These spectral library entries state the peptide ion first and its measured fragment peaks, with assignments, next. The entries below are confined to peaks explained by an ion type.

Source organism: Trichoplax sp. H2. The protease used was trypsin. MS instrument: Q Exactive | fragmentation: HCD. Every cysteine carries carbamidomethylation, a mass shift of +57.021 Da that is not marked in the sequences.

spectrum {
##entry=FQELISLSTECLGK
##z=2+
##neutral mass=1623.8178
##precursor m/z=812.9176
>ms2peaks
  120.081; 999 [imm(F)]
  129.102; 62 [y1-H2O]
  147.113; 50 [y1]
  204.135; 60 [y2]
  259.108; 214 [b2-NH3]
  276.134; 492 [b2]
  371.190; 71 [int QEL]
  405.174; 278 [b3]
  477.251; 74 [y4]
  518.259; 209 [b4]
  794.365; 112 [y7]
  994.484; 411 [y9]
  1107.571; 238 [y10]
  1349.696; 110 [y12]
}
Estimated confidence: high

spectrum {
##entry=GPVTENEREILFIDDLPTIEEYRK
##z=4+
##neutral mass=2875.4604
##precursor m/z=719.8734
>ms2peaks
  199.179; 181 [int IL-CO]
  201.122; 533 [int VT]
  215.138; 132 [int TI]
  226.154; 122 [a3]
  227.175; 136 [int IL]
  229.117; 153 [int ID]
  233.163; 382 [int LF-CO]
  254.149; 163 [b3]
  259.091; 184 [int EE]
  261.158; 266 [int LF]
  344.144; 307 [int IDD]
  376.186; 199 [int FID]
  466.275; 142 [y3]
  506.737; 116 [b9^2+]
  518.275; 889 [y8^2+]
  563.274; 125 [b10^2+]
  574.819; 197 [y9^2+]
  595.315; 136 [y4]
  619.820; 151 [b11^2+]
  724.359; 336 [y5]
  746.387; 117 [y12^2+]
  837.443; 194 [y6]
  875.105; 127 [y21^3+]
  938.481; 227 [y7]
  1035.540; 999 [y8]
  1132.559; 120 [b20-H2O^2+]
  1238.627; 117 [b11]
  1378.686; 142 [y11]
}
Estimated confidence: high